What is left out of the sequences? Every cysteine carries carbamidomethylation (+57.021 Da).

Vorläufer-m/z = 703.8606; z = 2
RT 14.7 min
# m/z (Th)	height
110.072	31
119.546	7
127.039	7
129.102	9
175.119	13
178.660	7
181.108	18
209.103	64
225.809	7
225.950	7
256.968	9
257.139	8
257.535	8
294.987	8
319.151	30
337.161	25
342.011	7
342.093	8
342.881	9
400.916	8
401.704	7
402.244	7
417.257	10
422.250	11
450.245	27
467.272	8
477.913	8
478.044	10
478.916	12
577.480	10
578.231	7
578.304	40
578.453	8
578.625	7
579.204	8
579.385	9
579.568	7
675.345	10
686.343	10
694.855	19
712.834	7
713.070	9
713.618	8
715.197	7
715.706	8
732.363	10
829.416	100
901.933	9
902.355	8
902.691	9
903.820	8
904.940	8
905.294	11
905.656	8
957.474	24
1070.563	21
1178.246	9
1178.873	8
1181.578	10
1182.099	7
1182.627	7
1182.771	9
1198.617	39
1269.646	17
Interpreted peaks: y1 175.12, y8 732.36, y10 957.47, y11 1070.56, y12 1198.62, y13 1269.65, b2 209.10, b3 337.16, b4 450.25, b5 578.30, b3-18 319.15, a2 181.11, a4 422.25, precursor-18^2 694.86, immonium H 110.07
Putative peptide: HAQIQPGPGSTSAR (confident, 99%)
Modifications: none
Molecular formula: C58H95N21O20
Monoisotopic mass: 1405.7062 Da
Error: +0.3 ppm
From protein: Large ribosomal subunit protein mL43 (A0A0F7SJ17)
Protein positions: 132-145
Measured neutral mass: 1405.707 Da
Stretches of unproven order: G7-A13

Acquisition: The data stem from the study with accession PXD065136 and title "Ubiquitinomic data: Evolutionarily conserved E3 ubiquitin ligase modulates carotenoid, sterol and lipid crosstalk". The sample under study is from Phaffia rhodozyma. Experimental condition: strain: CBS 6938; genotype: wild type; material: cells; time: 12 h culture; extract: K-ε-GG ubiquitin remnant peptide enrichment. Proteins were digested with trypsin. MS/MS on Q Exactive HF-X, fragmentation by HCD.